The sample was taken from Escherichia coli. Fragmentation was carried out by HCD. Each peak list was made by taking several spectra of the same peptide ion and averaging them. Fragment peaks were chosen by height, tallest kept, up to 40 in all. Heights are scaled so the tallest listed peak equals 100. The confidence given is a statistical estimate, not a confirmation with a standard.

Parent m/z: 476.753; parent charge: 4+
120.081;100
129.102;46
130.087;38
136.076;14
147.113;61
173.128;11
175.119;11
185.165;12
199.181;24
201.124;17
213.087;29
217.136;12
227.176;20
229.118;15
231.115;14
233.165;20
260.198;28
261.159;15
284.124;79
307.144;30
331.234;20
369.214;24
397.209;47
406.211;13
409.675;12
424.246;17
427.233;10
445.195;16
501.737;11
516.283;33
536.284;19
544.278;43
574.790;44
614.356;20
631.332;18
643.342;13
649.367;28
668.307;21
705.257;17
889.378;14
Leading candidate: PDALFVIDADHEHIAIK (confidence 99%)
Modifications: none | Formula: C87H134N22O26 | Share of listed intensity explained: 68% | Bond coverage: 10 of 16
Fragment annotation:
120.081;100 [immonium F]
129.102;46 [y1-H2O]
130.087;38 [y1-NH3]
136.076;14 [?]
147.113;61 [y1]
173.128;11 [?]
175.119;11 [?]
185.165;12 [?]
199.181;24 [?]
201.124;17 [internal ID-CO]
213.087;29 [b2]
217.136;12 [?]
227.176;20 [?]
229.118;15 [internal ID]
231.115;14 [?]
233.165;20 [internal LF-CO]
260.198;28 [y2]
261.159;15 [internal LF]
284.124;79 [b3]
307.144;30 [?]
331.234;20 [y3]
369.214;24 [a4]
397.209;47 [b4]
406.211;13 [?]
409.675;12 [?]
424.246;17 [y7²⁺]
427.233;10 [?]
445.195;16 [?]
501.737;11 [?]
516.283;33 [a5]
536.284;19 [?]
544.278;43 [b5]
574.790;44 [y10²⁺]
614.356;20 [?]
631.332;18 [y11²⁺]
643.342;13 [b6]
649.367;28 [?]
668.307;21 [?]
705.257;17 [?]
889.378;14 [?]